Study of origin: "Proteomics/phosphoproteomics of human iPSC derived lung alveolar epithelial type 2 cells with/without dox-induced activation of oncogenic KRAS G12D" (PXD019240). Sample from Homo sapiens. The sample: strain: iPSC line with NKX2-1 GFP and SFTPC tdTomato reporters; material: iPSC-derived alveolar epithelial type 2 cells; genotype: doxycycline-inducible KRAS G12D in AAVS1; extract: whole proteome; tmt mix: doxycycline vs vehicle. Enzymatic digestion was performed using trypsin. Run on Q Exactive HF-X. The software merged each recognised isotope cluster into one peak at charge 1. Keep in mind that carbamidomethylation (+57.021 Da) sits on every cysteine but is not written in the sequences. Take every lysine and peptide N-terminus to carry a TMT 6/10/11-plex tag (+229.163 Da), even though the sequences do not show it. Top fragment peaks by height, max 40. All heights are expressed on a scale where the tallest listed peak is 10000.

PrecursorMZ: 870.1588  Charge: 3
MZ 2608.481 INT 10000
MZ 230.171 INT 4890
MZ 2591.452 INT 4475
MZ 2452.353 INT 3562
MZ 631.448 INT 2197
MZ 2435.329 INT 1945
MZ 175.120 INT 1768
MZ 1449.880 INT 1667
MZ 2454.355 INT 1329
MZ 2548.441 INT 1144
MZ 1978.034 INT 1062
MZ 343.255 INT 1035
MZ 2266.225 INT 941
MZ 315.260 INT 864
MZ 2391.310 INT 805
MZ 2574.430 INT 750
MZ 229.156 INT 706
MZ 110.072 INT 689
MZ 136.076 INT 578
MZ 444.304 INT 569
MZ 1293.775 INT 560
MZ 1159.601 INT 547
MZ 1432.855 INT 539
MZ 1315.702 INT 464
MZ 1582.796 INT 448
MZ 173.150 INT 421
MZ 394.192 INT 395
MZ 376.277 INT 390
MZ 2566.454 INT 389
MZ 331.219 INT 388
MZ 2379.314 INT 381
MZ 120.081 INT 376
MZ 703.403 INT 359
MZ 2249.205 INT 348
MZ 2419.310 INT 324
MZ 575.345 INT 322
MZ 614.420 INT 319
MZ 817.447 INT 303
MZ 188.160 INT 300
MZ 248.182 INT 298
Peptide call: LTMQNLNDRLASYLDKVR
Chance of being right: 0.85
Lower-ranked matches: ITMQNLNDRLASYLDKVR, probability 0.15
PTMs: only the fixed ones
Monoisotopic mass: 2607.4572 Da
Mass error: -1.0 ppm
Explained intensity: 60%
Measured neutral mass: 2607.455 Da
Order not fixed by the main ion series: L6-D8, L10-D15, K16-V17
Fragment matches, assuming the first:
- 175.120: y1 +R
- 631.448: y3 +KV
- 1293.775: y9
- 1449.880: y10 +R
- 2266.225: y17
- 343.255: b1 +L
- 444.304: b2 +T
- 575.345: b3 +M
- 703.403: b4 +Q
- 817.447: b5 +N
- 1159.601: b8 +LND
- 1315.702: b9 +R
- 1978.034: b15
- 614.420: y3-NH3
- 1432.855: y10-NH3
- 2249.205: y17-NH3
- 315.260: a1
- 2608.481: p
- 136.076: imm(Y)
- 230.171: intact tag